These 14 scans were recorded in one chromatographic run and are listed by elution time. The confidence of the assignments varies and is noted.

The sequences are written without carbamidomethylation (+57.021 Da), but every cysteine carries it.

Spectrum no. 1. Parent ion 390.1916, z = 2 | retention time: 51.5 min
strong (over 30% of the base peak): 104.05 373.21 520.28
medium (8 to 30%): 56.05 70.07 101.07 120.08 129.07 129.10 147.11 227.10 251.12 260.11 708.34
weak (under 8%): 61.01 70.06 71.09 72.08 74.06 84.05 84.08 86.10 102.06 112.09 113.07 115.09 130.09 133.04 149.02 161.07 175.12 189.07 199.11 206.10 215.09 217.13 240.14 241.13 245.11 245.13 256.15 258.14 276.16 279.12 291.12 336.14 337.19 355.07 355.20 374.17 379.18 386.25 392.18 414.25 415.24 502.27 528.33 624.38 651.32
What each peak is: 147.11 y(1) +K, 276.16 y(2) +E, 373.21 y(3) +P, 520.28 y(4) +F, 651.32 y(5) +M, 708.34 y(6) +G, 129.07 b(2) +AG, 260.11 b(3) +M, 129.10 y(1)-H2O, 130.09 y(1)-NH3, 258.14 y(2)-H2O, 355.20 y(3)-H2O, 502.27 y(4)-H2O, 101.07 a(2), 161.07 internal GM-CO, 189.07 internal GM, 199.11 internal PE-CO, 217.13 internal FP-CO, 227.10 internal PE, 245.13 internal FP, 251.12 internal MF-CO, 279.12 internal MF, 336.14 internal GMF, 374.17 internal FPE, 70.07 immonium P, 84.05 immonium E-H2O, 84.08 immonium K-NH3, 102.06 immonium E, 104.05 immonium M, 120.08 immonium F
Call: AGMFPEK [0.99]

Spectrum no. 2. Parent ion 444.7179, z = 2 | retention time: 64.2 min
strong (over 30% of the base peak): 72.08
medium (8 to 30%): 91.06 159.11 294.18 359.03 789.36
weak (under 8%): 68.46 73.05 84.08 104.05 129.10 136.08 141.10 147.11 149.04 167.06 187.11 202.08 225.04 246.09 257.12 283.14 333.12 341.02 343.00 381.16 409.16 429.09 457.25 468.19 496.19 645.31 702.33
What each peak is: 147.11 y(1) +K, 294.18 y(2) +F, 457.25 y(3) +Y, 645.31 y(5) +GM, 702.33 y(6) +G, 789.36 y(7) +S, 187.11 b(2) +VS, 129.10 y(1)-H2O, 283.14 b(4)-H2O, 159.11 a(2), 202.08 internal SGG, 246.09 internal GGM, 333.12 internal SGGM, 409.16 internal GGMY, 72.08 immonium V, 84.08 immonium K-NH3, 104.05 immonium M, 136.08 immonium Y
Call: VSGGMYFK [0.99]

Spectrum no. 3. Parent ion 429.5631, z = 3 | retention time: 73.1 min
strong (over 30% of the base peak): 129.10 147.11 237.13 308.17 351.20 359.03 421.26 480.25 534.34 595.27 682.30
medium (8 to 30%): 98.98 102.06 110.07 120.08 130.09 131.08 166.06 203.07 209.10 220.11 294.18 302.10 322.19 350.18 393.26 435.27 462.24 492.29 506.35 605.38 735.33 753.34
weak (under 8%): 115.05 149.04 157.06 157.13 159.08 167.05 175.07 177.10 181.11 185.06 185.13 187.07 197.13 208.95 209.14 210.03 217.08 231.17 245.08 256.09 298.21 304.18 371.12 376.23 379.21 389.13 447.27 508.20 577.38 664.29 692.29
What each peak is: 147.11 y(1) +K, 294.18 y(2) +F, 351.20 y(3) +G, 480.25 y(4) +E, 595.27 y(5) +D, 682.30 y(6) +S, 753.34 y(7) +A, 237.13 b(2) +VH, 308.17 b(3) +A, 421.26 b(4) +L, 534.34 b(5) +L, 605.38 b(6) +A, 129.10 y(1)-H2O, 130.09 y(1)-NH3, 462.24 y(4)-H2O, 664.29 y(6)-H2O, 735.33 y(7)-H2O, 209.14 a(2), 393.26 a(4), 577.38 a(6), 131.08 internal AS-CO, 157.13 internal AL-CO, 159.08 internal AS, 175.07 internal SD-CO, 181.11 internal HA-CO, 185.06 internal SD-H2O, 185.13 internal AL, 187.07 internal EG, 203.07 internal SD, 209.10 internal HA, 217.08 internal DE-CO, 245.08 internal DE, 298.21 internal ALL, 302.10 internal DEG, 322.19 internal HAL, 389.13 internal SDEG, 435.27 internal HALL, 102.06 immonium E, 110.07 immonium H, 120.08 immonium F
Call: VHALLASDEGFK [0.99]

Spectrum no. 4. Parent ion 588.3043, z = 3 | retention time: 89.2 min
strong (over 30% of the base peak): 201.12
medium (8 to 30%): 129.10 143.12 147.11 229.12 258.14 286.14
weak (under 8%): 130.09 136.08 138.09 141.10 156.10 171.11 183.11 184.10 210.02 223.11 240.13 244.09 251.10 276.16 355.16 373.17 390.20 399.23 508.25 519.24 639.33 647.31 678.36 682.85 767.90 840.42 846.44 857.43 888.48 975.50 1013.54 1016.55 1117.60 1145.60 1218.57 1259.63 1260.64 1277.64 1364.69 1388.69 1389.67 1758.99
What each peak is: 147.11 y(1) +K, 276.16 y(2) +E, 390.20 y(3) +N, 519.24 y(4) +E, 647.31 y(5) +Q, 857.43 y(7) +PL, 1013.54 y(8) +R, 1277.64 y(10) +YT, 639.33 y(10)++, 1364.69 y(11) +S, 682.85 y(11)++, 767.90 y(13)++ +GL, 229.12 b(2) +DL, 286.14 b(3) +G, 399.23 b(4) +L, 129.10 y(1)-H2O, 130.09 y(1)-NH3, 373.17 y(3)-NH3, 840.42 y(7)-NH3, 1259.63 y(10)-H2O, 1260.64 y(10)-NH3, 678.36 b(12)-H2O++, 201.12 a(2), 258.14 a(3), 143.12 internal LG-CO, 171.11 internal LG, 223.11 internal SY-CO, 244.09 internal EN, 251.10 internal SY, 508.25 internal SYTR, 136.08 immonium Y
Call: DLGLSYTRPLQENEK [0.99]

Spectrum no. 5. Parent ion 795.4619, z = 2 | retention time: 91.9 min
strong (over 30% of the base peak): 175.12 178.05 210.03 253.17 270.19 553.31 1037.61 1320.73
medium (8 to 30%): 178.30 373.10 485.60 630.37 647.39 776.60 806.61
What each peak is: 175.12 y(1) +R, 647.39 y(5), 1037.61 y(8) +YKV, 1320.73 y(11) +PAD, 270.19 b(2) +LR, 553.31 b(5) +PAD, 253.17 b(2)-NH3
Call: LRPADYKVPYVLR [0.90]

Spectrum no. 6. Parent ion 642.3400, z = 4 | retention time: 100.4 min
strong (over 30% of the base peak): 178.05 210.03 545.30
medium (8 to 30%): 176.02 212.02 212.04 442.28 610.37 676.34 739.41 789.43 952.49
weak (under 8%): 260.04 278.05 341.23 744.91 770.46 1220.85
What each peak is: 545.30 y(5), 676.34 y(6) +M, 789.43 y(7) +L, 952.49 y(8) +Y, 341.23 b(3) +ARL, 442.28 b(4) +T, 610.37 b(6) +PA, 739.41 b(7) +E
Call: ARLTPAEPYRPPHQYLMGLAER [0.90]

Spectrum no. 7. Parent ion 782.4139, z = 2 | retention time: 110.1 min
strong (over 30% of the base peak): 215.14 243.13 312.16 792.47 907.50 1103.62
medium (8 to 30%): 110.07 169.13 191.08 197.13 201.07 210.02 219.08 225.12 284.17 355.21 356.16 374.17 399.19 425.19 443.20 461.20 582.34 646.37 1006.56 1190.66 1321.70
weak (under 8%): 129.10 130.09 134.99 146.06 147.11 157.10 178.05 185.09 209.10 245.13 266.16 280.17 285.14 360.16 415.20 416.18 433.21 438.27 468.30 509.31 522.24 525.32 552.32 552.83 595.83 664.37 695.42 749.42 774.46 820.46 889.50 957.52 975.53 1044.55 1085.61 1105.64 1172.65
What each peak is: 147.11 y(1) +K, 284.17 y(2) +H, 355.21 y(3) +A, 468.30 y(4) +L, 525.32 y(5) +G, 582.34 y(6) +G, 695.42 y(7) +L, 792.47 y(8) +P, 907.50 y(9) +D, 1006.56 y(10) +V, 1103.62 y(11) +P, 552.32 y(11)++, 1190.66 y(12) +S, 595.83 y(12)++, 1321.70 y(13) +M, 243.13 b(2) +EL, 374.17 b(3) +M, 461.20 b(4) +S, 129.10 y(1)-H2O, 130.09 y(1)-NH3, 266.16 y(2)-H2O, 1085.61 y(11)-H2O, 1172.65 y(12)-H2O, 225.12 b(2)-H2O, 356.16 b(3)-H2O, 443.20 b(4)-H2O, 215.14 a(2), 433.21 a(4), 157.10 internal SP-CO, 169.13 internal PV-CO, 185.09 internal SP, 191.08 internal MS-CO, 197.13 internal PV, 201.07 internal MS-H2O, 209.10 internal AH, 219.08 internal MS, 245.13 internal LM, 312.16 internal PVD, 399.19 internal SPVD, 415.20 internal MSPV, 438.27 internal PLGGL, 110.07 immonium H
Call: ELMSPVDPLGGLAHK [0.99]

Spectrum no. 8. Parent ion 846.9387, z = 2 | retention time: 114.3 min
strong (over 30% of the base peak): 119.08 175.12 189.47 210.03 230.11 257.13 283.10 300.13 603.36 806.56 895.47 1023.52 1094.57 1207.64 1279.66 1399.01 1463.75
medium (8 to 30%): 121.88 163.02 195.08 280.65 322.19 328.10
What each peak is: 175.12 y(1) +R, 322.19 y(2) +F, 603.36 y(5) +PLA, 895.47 y(7) +YE, 1023.52 y(8) +Q, 1094.57 y(9) +A, 1207.64 y(10) +L, 1463.75 y(12) +QQ, 230.11 b(2) +TQ, 257.13 internal QQ
Call: TQQQLAQYEPLAFR [0.99]

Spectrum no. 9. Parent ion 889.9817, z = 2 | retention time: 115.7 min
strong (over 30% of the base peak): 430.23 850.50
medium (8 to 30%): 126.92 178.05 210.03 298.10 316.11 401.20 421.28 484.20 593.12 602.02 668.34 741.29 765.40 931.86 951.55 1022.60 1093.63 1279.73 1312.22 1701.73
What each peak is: 430.23 y(4), 850.50 y(8), 951.55 y(9) +T, 1093.63 y(11) +AA, 1279.73 y(13) +SV, 316.11 b(3) +EAD, 298.10 b(3)-H2O
Call: EADIASVAATPPLLPGEK [0.90]

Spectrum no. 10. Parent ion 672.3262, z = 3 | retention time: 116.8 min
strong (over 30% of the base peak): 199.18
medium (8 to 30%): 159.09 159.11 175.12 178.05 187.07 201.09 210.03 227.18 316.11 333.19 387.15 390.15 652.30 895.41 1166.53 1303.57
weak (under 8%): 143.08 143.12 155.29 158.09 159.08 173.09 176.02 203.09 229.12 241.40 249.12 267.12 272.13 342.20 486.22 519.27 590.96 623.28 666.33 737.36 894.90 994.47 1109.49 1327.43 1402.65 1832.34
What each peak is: 175.12 y(1) +R, 333.19 y(3) +SA, 519.27 y(4) +W, 666.33 y(5) +F, 737.36 y(6) +A, 994.47 y(8) +EQ, 1109.49 y(9) +D, 1166.53 y(10) +G, 1303.57 y(11) +H, 652.30 y(11)++, 1402.65 y(12) +V, 894.90 y(16)++, 227.18 b(2) +LI, 342.20 b(3) +D, 158.09 y(1)-NH3, 199.18 a(2), 159.08 internal SA, 173.09 internal AE-CO, 187.07 internal DA, 201.09 internal AE, 229.12 internal ID, 272.13 internal AEA, 316.11 internal DAE, 387.15 internal DAEA, 159.09 immonium W, 895.41 y(16)++ M+1
Call: LIDAEAVHGDEQAFWSAR [0.99]

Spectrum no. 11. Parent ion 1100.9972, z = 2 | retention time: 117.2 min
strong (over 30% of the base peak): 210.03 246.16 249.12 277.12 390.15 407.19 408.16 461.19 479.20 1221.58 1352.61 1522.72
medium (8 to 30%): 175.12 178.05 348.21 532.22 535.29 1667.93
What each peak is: 407.19 y(3) +MEK, 535.29 y(4) +K, 1221.58 y(10), 1352.61 y(11) +M, 1522.72 y(13) +GI, 277.12 b(2) +EF, 408.16 b(3) +M, 479.20 b(4) +A, 390.15 b(3)-H2O, 461.19 b(4)-H2O, 532.22 b(5)-H2O, 249.12 a(2)
Call: EFMAAEGIMSEDQLNKMEK [0.90]

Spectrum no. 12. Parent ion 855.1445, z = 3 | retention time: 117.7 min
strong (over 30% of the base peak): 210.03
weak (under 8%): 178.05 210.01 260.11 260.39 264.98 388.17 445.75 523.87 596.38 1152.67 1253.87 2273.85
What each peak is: 1152.67 y(21)++, 260.11 b(2) +VC, 388.17 b(3) +Q
Call: VCQVGPVVTLTINRPTQLNALNR [0.60]; or something unlisted [0.40]

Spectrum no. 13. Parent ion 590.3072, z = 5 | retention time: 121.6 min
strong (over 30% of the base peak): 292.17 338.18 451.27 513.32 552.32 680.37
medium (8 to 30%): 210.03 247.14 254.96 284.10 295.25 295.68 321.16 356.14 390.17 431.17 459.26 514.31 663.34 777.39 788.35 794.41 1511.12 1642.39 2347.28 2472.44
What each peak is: 338.18 y(2) +YR, 451.27 y(3) +L, 552.32 y(4) +T, 680.37 y(5) +Q, 794.41 y(6) +N, 292.17 b(2) +YK, 321.16 y(2)-NH3, 663.34 y(5)-NH3, 777.39 y(6)-NH3, 390.17 internal YEP
Call: YKGVPRPAITNLHYEPMWNQTLYR [0.90]

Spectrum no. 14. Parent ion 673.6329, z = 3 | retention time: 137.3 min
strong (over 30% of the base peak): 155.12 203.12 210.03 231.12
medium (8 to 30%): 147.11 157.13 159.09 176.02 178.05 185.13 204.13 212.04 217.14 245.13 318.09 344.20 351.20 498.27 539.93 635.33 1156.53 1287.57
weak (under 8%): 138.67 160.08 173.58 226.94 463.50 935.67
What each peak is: 147.11 y(1) +K, 204.13 y(2) +G, 351.20 y(3) +F, 498.27 y(4) +F, 635.33 y(5) +H, 1156.53 y(9), 1287.57 y(10) +M, 231.12 b(2) +VM, 344.20 b(3) +L, 203.12 a(2), 157.13 internal LA-CO, 185.13 internal LA, 217.14 internal ML-CO, 245.13 internal ML, 318.09 internal SDD
Call: VMLASDDMDMFQHFFGK [0.99]

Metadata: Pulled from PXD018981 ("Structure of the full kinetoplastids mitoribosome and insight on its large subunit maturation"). Species listed for the study: Leishmania tarentolae and Trypanosoma cruzi cruzi. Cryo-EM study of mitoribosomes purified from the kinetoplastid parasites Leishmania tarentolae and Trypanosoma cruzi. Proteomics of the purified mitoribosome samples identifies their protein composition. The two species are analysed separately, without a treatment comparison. The proteins underwent trypsin digestion. The instrument in this experiment was Q Exactive.